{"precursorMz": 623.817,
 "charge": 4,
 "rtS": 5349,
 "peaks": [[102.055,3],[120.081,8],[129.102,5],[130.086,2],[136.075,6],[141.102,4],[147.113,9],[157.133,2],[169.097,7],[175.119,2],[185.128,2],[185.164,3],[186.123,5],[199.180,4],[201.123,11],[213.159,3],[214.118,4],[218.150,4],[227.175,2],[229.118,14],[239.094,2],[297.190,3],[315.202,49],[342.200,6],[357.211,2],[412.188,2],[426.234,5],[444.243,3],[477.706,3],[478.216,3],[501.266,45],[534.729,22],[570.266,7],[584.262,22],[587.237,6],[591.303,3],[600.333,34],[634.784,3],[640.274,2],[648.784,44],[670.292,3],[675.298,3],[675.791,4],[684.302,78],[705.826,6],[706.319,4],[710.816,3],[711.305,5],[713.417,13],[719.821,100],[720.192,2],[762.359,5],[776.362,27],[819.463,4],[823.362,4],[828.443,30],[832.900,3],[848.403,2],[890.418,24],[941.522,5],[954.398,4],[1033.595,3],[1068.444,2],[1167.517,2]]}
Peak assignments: 147.113: y1+ +K, 218.150: y2+ +A, 315.202: y3+ +P, 444.243: y4+ +E, 501.266: y5+ +G, 600.333: y6+ +V, 713.417: y7+ +L, 357.211: y7++, 828.443: y8+ +D, 941.522: y9+ +I, 587.237: b5+, 823.362: b7+ +VH, 412.188: b7++, 954.398: b8+ +M, 477.706: b8++, 1068.444: b9+ +N, 534.729: b9++, 1167.517: b10+ +V, 584.262: b10++, 648.784: b11++ +E, 684.302: b12++ +A, 719.821: b13++ +A, 776.362: b14++ +L, 832.900: b15++ +I, 890.418: b16++ +D, 129.102: y1-H2O+, 130.086: y1-NH3+, 201.123: y2-NH3+, 297.190: y3-H2O+, 426.234: y4-H2O+, 640.274: b11-NH3++, 675.298: b12-H2O++, 675.791: b12-NH3++, 710.816: b13-H2O++, 711.305: b13-NH3++, 141.102: PA-CO internal, 157.133: AL-CO internal, 169.097: PA internal, 185.128: AL internal, 185.164: LV-CO internal, 186.123: NV-CO internal, 199.180: LI-CO internal, 213.159: LV internal, 214.118: NV internal, 227.175: LI internal, 229.118: VE internal, 342.200: LID internal, 102.055: E immonium
Likeliest peptide: ADREDVHMNVEAALIDLVGEPAK
Match confidence: 0.99
Modified residues: none; Calculated mass: 2491.2377 Da; Cleavages seen: 17 of 22; Taxon: Marchantia polymorpha; Observed mass: 2491.239 Da

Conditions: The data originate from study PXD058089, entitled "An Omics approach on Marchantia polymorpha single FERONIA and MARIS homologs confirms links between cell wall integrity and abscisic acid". The material is from Marchantia polymorpha. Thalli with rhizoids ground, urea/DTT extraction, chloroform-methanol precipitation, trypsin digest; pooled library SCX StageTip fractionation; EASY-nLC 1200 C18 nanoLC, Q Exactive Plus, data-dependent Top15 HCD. The sample: run type: fraction series; material: thallus with rhizoids; pooled conditions: Tak-1, Tak-2, Mpfer-1, Mpmri-1; extract: strong cation exchange fractionation; fraction: SCX fraction 8. Enzyme used for proteolysis: trypsin. Instrument: Q Exactive Plus, HCD.